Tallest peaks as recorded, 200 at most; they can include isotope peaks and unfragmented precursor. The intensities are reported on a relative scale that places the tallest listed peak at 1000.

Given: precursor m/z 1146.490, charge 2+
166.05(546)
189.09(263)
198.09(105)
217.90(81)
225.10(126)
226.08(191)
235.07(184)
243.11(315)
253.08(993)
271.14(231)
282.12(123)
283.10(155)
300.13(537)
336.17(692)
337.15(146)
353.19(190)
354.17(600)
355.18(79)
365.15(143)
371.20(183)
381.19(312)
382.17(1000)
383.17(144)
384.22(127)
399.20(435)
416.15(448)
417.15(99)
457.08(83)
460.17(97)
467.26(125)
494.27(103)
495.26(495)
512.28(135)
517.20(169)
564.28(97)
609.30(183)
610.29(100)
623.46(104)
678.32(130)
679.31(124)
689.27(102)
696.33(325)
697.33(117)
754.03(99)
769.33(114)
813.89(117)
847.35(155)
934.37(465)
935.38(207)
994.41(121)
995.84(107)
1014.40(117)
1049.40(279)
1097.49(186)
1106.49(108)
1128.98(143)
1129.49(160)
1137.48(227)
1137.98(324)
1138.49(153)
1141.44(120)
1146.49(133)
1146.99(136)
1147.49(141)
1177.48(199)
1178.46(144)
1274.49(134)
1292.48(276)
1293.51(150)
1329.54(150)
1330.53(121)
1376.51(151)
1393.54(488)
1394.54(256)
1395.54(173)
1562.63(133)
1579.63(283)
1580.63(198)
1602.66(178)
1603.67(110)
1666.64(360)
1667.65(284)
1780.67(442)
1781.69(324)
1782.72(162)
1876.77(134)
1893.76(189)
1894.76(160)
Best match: unassigned
Neutral mass: 2290.965 Da

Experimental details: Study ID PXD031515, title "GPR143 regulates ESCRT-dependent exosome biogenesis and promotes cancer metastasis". Origin (species): Homo sapiens. The experiment used Q Exactive as its mass spectrometer. Low-resolution MS/MS; allow 0.5 m/z on fragment masses.